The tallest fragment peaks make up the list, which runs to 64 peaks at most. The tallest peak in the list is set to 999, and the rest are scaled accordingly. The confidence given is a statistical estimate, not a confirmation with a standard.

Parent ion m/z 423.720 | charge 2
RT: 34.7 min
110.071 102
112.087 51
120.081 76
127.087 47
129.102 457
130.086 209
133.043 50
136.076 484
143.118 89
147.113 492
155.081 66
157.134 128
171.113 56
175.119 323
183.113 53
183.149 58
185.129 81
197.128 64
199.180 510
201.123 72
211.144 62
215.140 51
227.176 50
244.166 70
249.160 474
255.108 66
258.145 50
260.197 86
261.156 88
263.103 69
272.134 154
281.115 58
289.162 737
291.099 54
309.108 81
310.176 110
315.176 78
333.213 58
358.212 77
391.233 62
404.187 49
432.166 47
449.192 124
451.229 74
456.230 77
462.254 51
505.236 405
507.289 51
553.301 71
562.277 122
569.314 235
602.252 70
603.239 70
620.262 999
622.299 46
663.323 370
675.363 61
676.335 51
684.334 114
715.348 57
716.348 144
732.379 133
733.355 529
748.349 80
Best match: LLDTDNR
Estimated probability: 99%
PTMs: none
Elemental formula: C34H59N11O14
Bonds covered: 6 of 6
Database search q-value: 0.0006
Neutral mass: 845.425 Da
Ion assignments:
* 112.087 = immonium R-NH3
* 175.119 = y1+
* 199.180 = a2+
* 227.176 = b2+
* 272.134 = y2-NH3+
* 289.162 = y2+
* 404.187 = y3+
* 505.236 = y4+
* 602.252 = y5-H2O+
* 603.239 = y5-NH3+
* 620.262 = y5+
* 733.355 = y6+

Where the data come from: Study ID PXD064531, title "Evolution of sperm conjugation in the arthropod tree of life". Recorded for this sample: organism: Cuerna striata; material: spermatostyles (pooled from several males); extract: SDS-PAGE gel slice, in-gel tryptic digest; fraction: gel slice 2. Protease for the digest: trypsin. Source instrument: Orbitrap Fusion Lumos.